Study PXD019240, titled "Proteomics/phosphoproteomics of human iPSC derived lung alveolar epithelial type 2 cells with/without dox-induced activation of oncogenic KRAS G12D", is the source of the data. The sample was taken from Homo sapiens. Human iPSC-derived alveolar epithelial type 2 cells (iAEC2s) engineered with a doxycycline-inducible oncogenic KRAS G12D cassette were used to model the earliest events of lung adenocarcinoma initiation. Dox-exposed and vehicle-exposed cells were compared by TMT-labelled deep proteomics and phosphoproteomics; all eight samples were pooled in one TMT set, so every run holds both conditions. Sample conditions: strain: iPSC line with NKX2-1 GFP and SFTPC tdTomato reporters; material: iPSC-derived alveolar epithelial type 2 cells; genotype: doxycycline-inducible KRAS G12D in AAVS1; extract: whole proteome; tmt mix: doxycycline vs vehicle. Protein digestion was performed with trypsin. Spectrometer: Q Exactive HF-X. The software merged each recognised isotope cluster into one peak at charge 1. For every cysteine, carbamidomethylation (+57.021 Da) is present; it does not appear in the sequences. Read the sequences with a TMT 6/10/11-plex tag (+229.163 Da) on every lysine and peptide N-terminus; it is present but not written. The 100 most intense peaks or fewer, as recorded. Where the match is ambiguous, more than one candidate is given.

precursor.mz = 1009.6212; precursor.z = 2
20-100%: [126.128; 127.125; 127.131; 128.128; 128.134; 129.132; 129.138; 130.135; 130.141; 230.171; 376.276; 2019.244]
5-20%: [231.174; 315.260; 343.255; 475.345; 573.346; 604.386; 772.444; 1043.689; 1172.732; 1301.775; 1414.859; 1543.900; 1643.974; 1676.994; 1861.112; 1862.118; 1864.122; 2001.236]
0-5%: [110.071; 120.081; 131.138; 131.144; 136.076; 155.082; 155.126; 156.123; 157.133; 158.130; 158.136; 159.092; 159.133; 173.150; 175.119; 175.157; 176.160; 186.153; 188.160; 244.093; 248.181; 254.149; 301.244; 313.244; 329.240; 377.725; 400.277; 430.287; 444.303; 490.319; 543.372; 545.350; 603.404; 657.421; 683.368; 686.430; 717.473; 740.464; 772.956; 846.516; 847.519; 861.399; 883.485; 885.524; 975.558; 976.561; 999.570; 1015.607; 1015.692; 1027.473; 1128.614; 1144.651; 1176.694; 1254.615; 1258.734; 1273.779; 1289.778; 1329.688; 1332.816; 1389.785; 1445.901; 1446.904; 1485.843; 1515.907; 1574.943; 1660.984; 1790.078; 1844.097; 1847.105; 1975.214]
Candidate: ITELKEEIEVK (prob. 99%)
Modifications: only the fixed ones
Calculated mass: 2017.2279 Da
Explained intensity: 63%
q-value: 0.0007
Fragment matches:
| m/z | ion |
|---|---|
| 376.276 | y1 |
| 475.345 | y2 |
| 604.386 | y3 |
| 717.473 | y4 |
| 846.516 | y5 |
| 975.558 | y6 |
| 1332.816 | y7 |
| 1445.901 | y8 |
| 1574.943 | y9 |
| 343.255 | b1 |
| 444.303 | b2 |
| 573.346 | b3 |
| 686.430 | b4 |
| 1043.689 | b5 |
| 1172.732 | b6 |
| 1301.775 | b7 |
| 1414.859 | b8 |
| 1543.900 | b9 |
| 315.260 | a1 |
| 545.350 | a3 |
| 1015.692 | a5 |
| 1273.779 | a7 |
| 1515.907 | a9 |
| 230.171 | whole tag |
| 126.128 | reporter |
| 127.125 | reporter |
| 127.131 | reporter |
| 128.128 | reporter |
| 128.134 | reporter |
| 129.132 | reporter |
| 129.138 | reporter |
| 130.135 | reporter |
| 130.141 | reporter |
| 131.138 | reporter |
| 131.144 | reporter |
| 231.174 | whole tag isotope |